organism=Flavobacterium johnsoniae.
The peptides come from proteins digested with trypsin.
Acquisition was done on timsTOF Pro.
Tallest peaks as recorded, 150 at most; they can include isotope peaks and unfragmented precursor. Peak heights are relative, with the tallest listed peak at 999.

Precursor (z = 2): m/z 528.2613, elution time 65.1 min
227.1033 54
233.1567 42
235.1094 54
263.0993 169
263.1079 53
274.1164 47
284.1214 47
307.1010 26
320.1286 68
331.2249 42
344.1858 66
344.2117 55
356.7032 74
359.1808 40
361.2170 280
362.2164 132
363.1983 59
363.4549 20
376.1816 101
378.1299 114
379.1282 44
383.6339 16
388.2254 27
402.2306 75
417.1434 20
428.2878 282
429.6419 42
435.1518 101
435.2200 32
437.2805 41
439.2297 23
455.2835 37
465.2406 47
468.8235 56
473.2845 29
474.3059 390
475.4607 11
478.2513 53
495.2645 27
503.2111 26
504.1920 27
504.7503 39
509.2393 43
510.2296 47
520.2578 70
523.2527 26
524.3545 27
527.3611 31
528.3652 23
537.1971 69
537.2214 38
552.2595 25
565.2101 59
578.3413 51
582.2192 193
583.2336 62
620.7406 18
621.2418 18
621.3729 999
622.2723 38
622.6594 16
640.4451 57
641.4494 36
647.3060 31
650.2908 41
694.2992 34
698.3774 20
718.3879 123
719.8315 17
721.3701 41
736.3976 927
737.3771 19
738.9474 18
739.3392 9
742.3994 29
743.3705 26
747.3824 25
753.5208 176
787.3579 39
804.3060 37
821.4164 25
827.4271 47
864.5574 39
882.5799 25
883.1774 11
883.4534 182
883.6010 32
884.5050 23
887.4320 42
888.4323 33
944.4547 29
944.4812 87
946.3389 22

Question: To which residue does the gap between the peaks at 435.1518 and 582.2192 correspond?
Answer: The two peaks differ by 147.0674; this matches phenylalanine (F), residue mass 147.0684.

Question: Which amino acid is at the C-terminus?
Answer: Residue: arginine (R).

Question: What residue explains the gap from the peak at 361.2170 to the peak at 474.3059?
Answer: The difference is 113.0889, which corresponds to leucine or isoleucine (L/I), residue mass 113.0841.

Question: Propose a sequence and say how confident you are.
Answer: GDFDFIVSR [0.99]

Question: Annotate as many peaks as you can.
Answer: [(361.2170, "y3"), (474.3059, "y4"), (621.3729, "y5"), (736.3976, "y6"), (883.4534, "y7"), (320.1286, "b3"), (435.1518, "b4"), (582.2192, "b5"), (718.3879, "y6-H2O"), (417.1434, "b4-H2O"), (378.1299, "int DFD"), (523.2527, "int FDFI")]

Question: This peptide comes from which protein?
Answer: Ribosomal RNA small subunit methyltransferase G (rsmG, A5FJ42), residues 127 to 135.

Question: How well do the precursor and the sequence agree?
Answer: Theoretical m/z = 528.2615, thus error = -0.3 ppm.

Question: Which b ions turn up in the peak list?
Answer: b3, b4 and b5.

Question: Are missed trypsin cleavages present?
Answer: Missed sites: 0.